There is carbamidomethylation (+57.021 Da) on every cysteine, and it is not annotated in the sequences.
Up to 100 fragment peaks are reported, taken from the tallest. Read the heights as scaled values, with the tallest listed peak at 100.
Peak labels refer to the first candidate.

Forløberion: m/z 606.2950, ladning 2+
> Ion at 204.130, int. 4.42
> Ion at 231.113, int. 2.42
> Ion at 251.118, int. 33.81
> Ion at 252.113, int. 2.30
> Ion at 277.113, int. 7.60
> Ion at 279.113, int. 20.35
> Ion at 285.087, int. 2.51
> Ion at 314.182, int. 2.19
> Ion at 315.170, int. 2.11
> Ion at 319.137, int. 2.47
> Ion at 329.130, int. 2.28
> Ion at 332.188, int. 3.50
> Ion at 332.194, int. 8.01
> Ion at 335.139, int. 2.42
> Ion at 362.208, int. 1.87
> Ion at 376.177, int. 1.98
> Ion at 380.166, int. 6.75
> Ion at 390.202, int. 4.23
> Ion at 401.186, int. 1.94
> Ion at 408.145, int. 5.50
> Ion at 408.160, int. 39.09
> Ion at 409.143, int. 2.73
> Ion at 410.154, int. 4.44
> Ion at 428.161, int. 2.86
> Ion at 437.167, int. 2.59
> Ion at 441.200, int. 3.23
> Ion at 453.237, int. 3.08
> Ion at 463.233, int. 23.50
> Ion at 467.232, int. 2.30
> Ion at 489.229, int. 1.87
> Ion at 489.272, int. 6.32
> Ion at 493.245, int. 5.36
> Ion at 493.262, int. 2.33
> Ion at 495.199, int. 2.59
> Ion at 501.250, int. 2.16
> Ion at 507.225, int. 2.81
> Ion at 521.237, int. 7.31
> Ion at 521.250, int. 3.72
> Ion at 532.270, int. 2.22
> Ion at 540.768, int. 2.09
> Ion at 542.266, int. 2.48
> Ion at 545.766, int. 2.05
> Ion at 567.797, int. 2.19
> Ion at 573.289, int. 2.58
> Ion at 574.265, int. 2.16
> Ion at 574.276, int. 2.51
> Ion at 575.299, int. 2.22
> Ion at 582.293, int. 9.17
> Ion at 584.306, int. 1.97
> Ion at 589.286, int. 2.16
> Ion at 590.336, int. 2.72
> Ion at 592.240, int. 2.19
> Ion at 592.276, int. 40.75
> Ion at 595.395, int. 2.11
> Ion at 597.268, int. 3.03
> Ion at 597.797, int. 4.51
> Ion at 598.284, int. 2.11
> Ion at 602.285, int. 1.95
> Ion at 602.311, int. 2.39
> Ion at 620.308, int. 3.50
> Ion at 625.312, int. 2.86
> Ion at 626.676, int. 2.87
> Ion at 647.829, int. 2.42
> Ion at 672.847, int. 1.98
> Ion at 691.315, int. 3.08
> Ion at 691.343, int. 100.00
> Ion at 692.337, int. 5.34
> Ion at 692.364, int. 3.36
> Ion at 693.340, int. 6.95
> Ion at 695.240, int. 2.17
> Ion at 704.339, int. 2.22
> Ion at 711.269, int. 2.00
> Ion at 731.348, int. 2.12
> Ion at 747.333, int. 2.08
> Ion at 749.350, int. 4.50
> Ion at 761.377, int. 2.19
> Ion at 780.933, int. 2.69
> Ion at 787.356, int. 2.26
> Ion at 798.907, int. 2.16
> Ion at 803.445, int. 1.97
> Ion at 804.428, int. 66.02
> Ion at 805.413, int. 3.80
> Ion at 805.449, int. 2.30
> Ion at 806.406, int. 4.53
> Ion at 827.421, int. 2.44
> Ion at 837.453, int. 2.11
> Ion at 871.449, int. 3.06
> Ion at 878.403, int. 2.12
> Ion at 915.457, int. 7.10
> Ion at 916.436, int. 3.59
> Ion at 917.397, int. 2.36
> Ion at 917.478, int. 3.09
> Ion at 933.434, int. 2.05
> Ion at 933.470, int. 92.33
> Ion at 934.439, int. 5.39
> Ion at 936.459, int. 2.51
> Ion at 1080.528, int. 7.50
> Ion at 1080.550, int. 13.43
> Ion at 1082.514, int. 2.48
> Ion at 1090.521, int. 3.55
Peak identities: y3 = 332.194, y4 = 463.233, y5 = 592.276, y6 = 691.343, y7 = 804.428, y8 = 933.470, y8²⁺ = 467.232, y9 = 1080.550, y9²⁺ = 540.768, b2 = 279.113, b3 = 408.160, b4 = 521.237, b5 = 620.308, b6 = 749.350, y3-H2O = 314.182, y3-NH3 = 315.170, y5-H2O = 574.265, y8-H2O = 915.457, y8-NH3 = 916.436, y9-NH3²⁺ = 532.270, b5-H2O = 602.311, b6-H2O = 731.348, a2 = 251.118, a3 = 380.166, a4 = 493.245, int. FEI = 390.202, int. FEIV = 489.272
Interpretation: MFEIVEMQGK - 0.99
Monoisotopic mass: 1210.5726 Da
Backbone bonds with an ion: 7 of 9
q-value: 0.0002
From protein: L-erythro-3,5-diaminohexanoate dehydrogenase N-terminal domain-containing protein (NEF87_002591, A0ABY6HUP6)
Taxon: Candidatus Lokiarchaeum
Precursor neutral mass: 1210.575 Da
Order not fixed by the main ion series: Q8-K10

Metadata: Sample from Candidatus Lokiarchaeum ossiferum. Sample conditions: material: formaldehyde-crosslinked cell lysate; treatment: IgG beads (control); extract: immunoprecipitation, on-bead digest. Enzyme used for proteolysis: trypsin. Which instrument? timsTOF HT.